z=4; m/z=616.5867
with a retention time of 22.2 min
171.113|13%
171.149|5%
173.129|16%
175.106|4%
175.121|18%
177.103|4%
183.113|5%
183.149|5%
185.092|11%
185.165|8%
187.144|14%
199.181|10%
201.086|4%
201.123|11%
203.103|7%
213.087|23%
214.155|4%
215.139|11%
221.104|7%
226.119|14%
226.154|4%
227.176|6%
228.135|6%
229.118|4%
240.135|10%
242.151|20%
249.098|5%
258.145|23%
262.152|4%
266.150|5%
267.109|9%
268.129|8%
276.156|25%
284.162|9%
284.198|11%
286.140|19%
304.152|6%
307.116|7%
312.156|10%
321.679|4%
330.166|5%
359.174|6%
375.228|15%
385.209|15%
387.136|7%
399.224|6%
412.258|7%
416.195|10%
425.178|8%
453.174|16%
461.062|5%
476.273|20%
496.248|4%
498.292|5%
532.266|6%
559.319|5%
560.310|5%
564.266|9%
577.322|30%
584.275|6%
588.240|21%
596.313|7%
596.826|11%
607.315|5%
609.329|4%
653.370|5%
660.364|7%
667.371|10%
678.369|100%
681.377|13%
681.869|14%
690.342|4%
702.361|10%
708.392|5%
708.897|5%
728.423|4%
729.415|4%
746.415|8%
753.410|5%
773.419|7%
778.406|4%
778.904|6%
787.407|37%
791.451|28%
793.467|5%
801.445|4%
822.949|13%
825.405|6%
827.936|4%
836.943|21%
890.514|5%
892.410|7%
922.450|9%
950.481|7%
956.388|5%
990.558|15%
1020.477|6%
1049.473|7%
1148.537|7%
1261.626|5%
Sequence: GLIQLGRHDKDGAPDVITTTVEK
Est. probability: 0.99
Formula: C106H179N31O36
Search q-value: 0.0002
Protein's organism: Nitrospira moscoviensis
Peak identities: 171.113 b_2+; 226.119 GAP internal; 258.145 y_2-H2O+; 276.156 y_2+; 284.198 b_3+; 286.140 TTT-H2O internal; 304.152 TTT internal; 312.156 PDV internal; 330.166 TVE internal; 375.228 y_3+; 412.258 b_4+; 476.273 y_4+; 559.319 y_5-H2O+; 577.322 y_5+; 607.315 y_12-NH3++; 660.364 y_6-H2O+; 678.369 y_6+; 681.377 b_13++; 778.406 b_15-H2O++; 778.904 b_15-NH3++; 787.407 b_15++; 791.451 y_7+; 827.936 b_16-H2O++; 836.943 b_16++; 890.514 y_8+; 990.558 b_9+

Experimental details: Sample species: Nitrospira moscoviensis. Conditions of this sample: strain: M-1; genome: NZ_CP011801.1; material: cells; medium: NOB mineral salts medium with nitrite; setting: membrane bioreactor, steady state; extract: membrane protein fraction (DDM solubilised). Proteins were subjected to digestion with trypsin. MS instrument: Q Exactive.